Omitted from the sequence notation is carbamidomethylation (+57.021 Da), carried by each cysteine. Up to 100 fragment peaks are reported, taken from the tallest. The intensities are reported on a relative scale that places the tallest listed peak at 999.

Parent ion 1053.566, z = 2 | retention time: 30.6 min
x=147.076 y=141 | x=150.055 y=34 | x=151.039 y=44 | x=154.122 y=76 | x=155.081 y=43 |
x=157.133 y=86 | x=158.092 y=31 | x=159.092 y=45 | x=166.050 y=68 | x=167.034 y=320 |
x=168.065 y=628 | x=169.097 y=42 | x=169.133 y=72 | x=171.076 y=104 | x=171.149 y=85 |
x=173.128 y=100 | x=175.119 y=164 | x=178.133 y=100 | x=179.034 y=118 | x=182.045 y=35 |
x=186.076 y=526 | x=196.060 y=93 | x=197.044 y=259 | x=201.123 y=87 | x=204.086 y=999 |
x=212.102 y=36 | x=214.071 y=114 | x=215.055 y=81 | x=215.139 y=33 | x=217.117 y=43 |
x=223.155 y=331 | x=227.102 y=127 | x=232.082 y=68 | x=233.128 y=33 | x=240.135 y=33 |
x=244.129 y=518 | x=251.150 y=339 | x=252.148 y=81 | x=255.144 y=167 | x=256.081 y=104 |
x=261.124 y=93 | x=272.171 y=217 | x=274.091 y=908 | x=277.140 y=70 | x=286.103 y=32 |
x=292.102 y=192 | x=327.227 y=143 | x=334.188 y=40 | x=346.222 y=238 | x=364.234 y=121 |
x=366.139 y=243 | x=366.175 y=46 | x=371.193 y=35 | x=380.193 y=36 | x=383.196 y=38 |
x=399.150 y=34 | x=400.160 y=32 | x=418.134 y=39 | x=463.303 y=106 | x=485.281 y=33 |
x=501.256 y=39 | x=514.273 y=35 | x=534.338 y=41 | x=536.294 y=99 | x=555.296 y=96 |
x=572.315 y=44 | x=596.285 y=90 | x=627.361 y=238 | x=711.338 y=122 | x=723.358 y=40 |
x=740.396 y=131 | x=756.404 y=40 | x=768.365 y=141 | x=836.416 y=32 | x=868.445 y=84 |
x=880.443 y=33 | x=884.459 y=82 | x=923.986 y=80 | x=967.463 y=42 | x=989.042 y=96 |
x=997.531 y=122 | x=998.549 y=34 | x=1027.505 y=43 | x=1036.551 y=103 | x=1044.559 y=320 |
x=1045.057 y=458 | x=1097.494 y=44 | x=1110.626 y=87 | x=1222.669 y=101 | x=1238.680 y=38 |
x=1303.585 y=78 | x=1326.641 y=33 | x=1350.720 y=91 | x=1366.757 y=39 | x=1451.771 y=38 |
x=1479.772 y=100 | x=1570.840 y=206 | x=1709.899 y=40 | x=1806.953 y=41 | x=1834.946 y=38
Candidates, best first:
  ELHRGFQQLLQELNQPR [very strong]
PTMs: none | Chemical formula: C92H148N30O27 | Matched intensity: 26% | Backbone bonds with an ion: 13 of 16 | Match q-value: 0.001 | Protein match: Plasma serine protease inhibitor (SERPINA5, P05154) | Protein positions: 106-122 | Neutral mass: 2105.117 Da
Ions assigned:
* 158.092 = y1-NH3
* 175.119 = y1
* 215.139 = a2
* 255.144 = y2-NH3
* 272.171 = y2
* 371.193 = int LQE
* 380.193 = b3
* 514.273 = y4
* 536.294 = b4
* 555.296 = b9 2+
* 627.361 = y5
* 723.358 = b6-NH3
* 756.404 = y6
* 868.445 = b7
* 884.459 = y7
* 923.986 = y15-NH3 2+
* 989.042 = y16 2+
* 997.531 = y8
* 1044.559 = p-H2O 2+
* 1045.057 = p-NH3 2+
* 1110.626 = y9
* 1222.669 = b10
* 1238.680 = y10
* 1350.720 = b11
* 1366.757 = y11
* 1451.771 = a12
* 1479.772 = b12
* 1570.840 = y13
* 1709.899 = y14-NH3
* 1806.953 = a15
* 1834.946 = b15

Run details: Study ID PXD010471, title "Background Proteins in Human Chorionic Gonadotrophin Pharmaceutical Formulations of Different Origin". Species of origin: Homo sapiens. Proteins were digested with trypsin. Peptides were fragmented with HCD and the spectra were recorded on Q Exactive.